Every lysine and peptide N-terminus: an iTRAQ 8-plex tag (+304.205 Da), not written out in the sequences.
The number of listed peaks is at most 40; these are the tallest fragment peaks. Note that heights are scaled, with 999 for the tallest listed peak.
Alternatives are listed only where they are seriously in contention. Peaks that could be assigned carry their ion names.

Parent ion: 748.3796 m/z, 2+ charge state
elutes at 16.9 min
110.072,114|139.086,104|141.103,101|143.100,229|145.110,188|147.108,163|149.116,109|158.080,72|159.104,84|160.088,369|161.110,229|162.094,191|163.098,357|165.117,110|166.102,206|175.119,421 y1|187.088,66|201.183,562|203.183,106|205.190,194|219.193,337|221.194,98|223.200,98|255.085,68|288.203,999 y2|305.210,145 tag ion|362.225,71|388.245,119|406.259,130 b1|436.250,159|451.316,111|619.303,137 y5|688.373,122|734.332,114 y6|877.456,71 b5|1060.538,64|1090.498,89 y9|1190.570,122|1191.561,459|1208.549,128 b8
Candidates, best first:
  TIQDDESDLR (0.99)
Intensity explained: 29%; Bond coverage: 5 of 9; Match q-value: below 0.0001; Order taken from the database: I2-D4, E6-D8

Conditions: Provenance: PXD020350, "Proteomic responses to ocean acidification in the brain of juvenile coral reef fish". Sampled organism(s): Acanthochromis polyacanthus. Experimental condition: material: whole brain; time: juvenile, 5 weeks old; extract: protein, tryptic peptides, SCX fractionated; mixed channels: control and elevated CO2 (short-term, long-term, inter-generational) for sensitive and tolerant parental phenotypes. Digestion: trypsin. Measured on Q Exactive HF.